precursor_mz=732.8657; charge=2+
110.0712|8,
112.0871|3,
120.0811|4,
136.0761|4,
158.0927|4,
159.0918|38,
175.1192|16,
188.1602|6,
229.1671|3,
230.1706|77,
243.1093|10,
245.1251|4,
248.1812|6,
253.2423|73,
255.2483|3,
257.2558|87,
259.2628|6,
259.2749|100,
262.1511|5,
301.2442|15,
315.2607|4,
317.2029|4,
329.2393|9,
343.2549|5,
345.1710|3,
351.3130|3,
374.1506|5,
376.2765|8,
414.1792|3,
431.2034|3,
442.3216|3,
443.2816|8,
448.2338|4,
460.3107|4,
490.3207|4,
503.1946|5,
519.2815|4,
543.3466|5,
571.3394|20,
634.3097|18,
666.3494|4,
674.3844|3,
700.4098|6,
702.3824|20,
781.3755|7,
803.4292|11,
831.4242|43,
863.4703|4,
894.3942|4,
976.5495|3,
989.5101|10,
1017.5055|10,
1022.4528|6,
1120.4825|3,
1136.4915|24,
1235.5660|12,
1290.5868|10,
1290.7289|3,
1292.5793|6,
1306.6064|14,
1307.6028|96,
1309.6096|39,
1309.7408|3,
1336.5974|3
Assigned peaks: y_1 +R at 175.12, y_2 +S at 262.15, y_3 +W at 448.23, y_4 +W at 634.31, y_6 +ME at 894.39, y_7 +Q at 1022.45, y_8 +N at 1136.49, b_1 +(+229.16)-V at 329.24, b_2 +N at 443.28, b_3 +Q at 571.34, b_4 +M at 702.38, b_5 +E at 831.42, b_6 +W at 1017.51, y_1-NH3 at 158.09, y_2-NH3 at 245.13, y_3-NH3 at 431.20, a_1 at 301.24, a_3 at 543.35, a_4 at 674.38, a_5 at 803.43, a_6 at 989.51, internal NQM at 374.15, internal NQME at 503.19, immonium R-NH3 at 112.09, immonium W at 159.09, intact tag at 230.17
Shortlist:
- (+229.16)-VNQMEWWSR (99%)
Formula: C63[13C]4H98N17[15N]O17S
Theoretical neutral mass: 1463.7183 Da
Mass error: -1.0 ppm
Share of listed intensity explained: 39%
From protein: Nuclear migration protein nudC (MGAL_10B074680, A0A8B6GXZ3)
Location: 250-258
Organism: Mytilus galloprovincialis
Measured neutral mass: 1463.717 Da
Residues whose order the peaks leave open: none

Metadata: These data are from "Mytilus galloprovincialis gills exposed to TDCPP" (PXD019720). Source organism: Mytilus galloprovincialis. Conditions of this sample: run type: fraction series; material: gills; mixed conditions: control, solvent control (acetone) and TDCPP 10 µg/L at 7 and 28 days; extract: high pH reversed-phase peptide fraction; fraction: fraction 7. The enzyme used for digestion was trypsin. The measurements were made on LTQ Orbitrap Elite.